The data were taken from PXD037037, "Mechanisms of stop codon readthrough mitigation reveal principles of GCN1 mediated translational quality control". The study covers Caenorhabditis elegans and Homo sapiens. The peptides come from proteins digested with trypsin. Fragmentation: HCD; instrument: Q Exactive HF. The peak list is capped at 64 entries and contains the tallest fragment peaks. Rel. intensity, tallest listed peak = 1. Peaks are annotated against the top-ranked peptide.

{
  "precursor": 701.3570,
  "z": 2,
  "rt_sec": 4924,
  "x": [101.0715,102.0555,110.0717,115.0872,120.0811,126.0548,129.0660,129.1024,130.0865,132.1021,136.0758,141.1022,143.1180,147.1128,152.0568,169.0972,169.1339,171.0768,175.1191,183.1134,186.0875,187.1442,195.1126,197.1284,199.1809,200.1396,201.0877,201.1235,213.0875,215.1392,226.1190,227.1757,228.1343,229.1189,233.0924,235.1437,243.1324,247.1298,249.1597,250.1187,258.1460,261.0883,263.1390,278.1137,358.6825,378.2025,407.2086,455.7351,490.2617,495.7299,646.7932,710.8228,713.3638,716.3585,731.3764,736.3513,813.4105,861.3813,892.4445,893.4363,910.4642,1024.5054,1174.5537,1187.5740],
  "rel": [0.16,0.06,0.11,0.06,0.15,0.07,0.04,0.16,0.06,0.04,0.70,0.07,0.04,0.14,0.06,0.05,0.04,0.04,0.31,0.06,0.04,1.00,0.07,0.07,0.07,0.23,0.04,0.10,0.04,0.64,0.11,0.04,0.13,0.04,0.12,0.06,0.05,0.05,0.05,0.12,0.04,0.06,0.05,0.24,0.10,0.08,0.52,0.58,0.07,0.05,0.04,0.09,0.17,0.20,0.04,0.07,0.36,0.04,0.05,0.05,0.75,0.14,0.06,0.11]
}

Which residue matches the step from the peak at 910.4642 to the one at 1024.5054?
The spacing comes out at 114.0412. That corresponds to asparagine (N), residue mass 114.0429.

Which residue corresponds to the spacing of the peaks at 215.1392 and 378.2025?
Observed 163.0633, residue mass 163.0633, matched to tyrosine (Y).

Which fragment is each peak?
y1+ +R 175.12, y4+ +LSD 490.26, y6+ +PE 716.36, y6++ 358.68, y7+ +P 813.41, y7++ 407.21, y8+ +P 910.46, y8++ 455.74, y9+ +N 1024.51, y10+ +Y 1187.57, b2+ +TI 215.14, b3+ +Y 378.20, y8-H2O+ 892.44, y8-NH3+ 893.44, b2-H2O+ 197.13, a2+ 187.14, internal LS-H2O 183.11, internal PP 195.11, internal LS 201.12, internal EL 243.13, internal YN-CO 250.12, internal YN 278.11, E immonium 102.06, Y immonium 136.08

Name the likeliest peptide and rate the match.
#1 TIYNPPPELSDR | very strong, 99%

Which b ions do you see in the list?
b2 and b3.

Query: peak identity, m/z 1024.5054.
The ion y9+ gives the peak at m/z 1024.5054; it corresponds to the last 9 residues (NPPPELSDR), charge 1+.